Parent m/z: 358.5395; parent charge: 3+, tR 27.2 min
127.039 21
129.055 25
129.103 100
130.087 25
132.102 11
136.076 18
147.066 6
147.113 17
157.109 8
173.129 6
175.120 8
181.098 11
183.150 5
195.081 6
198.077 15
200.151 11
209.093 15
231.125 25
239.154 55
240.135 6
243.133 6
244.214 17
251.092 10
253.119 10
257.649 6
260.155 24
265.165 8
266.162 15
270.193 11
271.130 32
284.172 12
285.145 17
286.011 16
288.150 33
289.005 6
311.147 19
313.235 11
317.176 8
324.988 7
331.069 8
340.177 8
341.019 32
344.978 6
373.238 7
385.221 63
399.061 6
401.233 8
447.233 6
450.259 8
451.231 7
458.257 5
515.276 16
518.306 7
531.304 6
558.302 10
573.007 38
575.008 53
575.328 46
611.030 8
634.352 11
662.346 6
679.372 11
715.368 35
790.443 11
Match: RMLGGFKHK
Assignment confidence: confident
Competing matches: none
Mods: none; Molecular formula: C48H80N16O10S; Calculated monoisotopic mass: 1072.5964 Da; Share of listed intensity explained: 33%; Cleavages seen: 7 of 8; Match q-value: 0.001; Protein match: CLIP-associating protein 1 (CLASP1, Q7Z460); Protein positions: 131-139; Protein's organism: Homo sapiens; Order taken from the database: R1-M2
Marked peaks:
127.039 21 ?
129.055 25 ?
129.103 100 y1-H2O
130.087 25 y1-NH3
132.102 11 ?
136.076 18 ?
147.066 6 ?
147.113 17 y1
157.109 8 ?
173.129 6 ?
175.120 8 ?
181.098 11 ?
183.150 5 ?
195.081 6 ?
198.077 15 ?
200.151 11 ?
209.093 15 ?
231.125 25 ?
239.154 55 ?
240.135 6 ?
243.133 6 ?
244.214 17 ?
251.092 10 ?
253.119 10 ?
257.649 6 ?
260.155 24 a2
265.165 8 ?
266.162 15 y2-H2O
270.193 11 ?
271.130 32 ?
284.172 12 y2
285.145 17 ?
286.011 16 ?
288.150 33 b2
289.005 6 ?
311.147 19 ?
313.235 11 ?
317.176 8 ?
324.988 7 ?
331.069 8 ?
340.177 8 ?
341.019 32 ?
344.978 6 ?
373.238 7 a3
385.221 63 y7-NH3^2
399.061 6 ?
401.233 8 b3
447.233 6 ?
450.259 8 ?
451.231 7 ?
458.257 5 b4
515.276 16 b5
518.306 7 ?
531.304 6 ?
558.302 10 ?
573.007 38 ?
575.008 53 ?
575.328 46 ?
611.030 8 ?
634.352 11 a6
662.346 6 b6
679.372 11 ?
715.368 35 ?
790.443 11 b7

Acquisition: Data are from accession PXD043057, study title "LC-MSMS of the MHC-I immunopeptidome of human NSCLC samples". The sample material stems from Homo sapiens. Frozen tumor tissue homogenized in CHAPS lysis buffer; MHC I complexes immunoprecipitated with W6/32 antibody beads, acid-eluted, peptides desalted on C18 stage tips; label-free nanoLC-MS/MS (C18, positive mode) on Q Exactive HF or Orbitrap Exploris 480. Sample conditions: material: lung tumor tissue; clinical group: non-small cell lung carcinoma; extract: MHC class I immunoprecipitation (W6/32), eluted peptides. Note that the peptides were measured with no protease digestion.